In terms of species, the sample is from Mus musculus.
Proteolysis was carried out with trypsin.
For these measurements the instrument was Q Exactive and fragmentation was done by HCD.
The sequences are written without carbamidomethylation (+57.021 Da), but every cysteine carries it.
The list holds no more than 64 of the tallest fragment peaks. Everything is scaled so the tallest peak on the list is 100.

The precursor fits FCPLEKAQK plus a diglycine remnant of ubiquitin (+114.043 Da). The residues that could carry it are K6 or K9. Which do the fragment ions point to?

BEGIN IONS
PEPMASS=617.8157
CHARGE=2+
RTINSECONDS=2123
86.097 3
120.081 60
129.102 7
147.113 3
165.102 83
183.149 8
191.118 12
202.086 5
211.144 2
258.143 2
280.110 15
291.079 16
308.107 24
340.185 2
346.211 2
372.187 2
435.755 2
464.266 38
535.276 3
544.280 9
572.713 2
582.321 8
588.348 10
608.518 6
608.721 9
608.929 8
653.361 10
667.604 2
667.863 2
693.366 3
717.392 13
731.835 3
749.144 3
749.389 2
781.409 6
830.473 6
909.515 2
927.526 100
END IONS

The assignment to K6 agrees with y1 at 147.113 and y3 at 346.211, while the assignment to K9 does not. So it is K6: FCPLEK(gg)AQK.

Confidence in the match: 0.99
Assignments: 147.113 (y1); 346.211 (y3); 588.348 (y4); 717.392 (y5); 830.473 (y6); 927.526 (y7); 464.266 (y7 2+); 544.280 (y8 2+); 308.107 (b2); 129.102 (y1-H2O); 258.143 (y2-NH3); 909.515 (y7-H2O); 535.276 (y8-H2O 2+); 280.110 (a2); 183.149 (int(PL-CO)); 211.144 (int(PL)); 340.185 (int(PLE)); 372.187 (int(EK(gg))); 582.321 (int(PLEK(gg))); 653.361 (int(PLEK(gg)A)); 86.097 (imm. L/I); 120.081 (imm. F)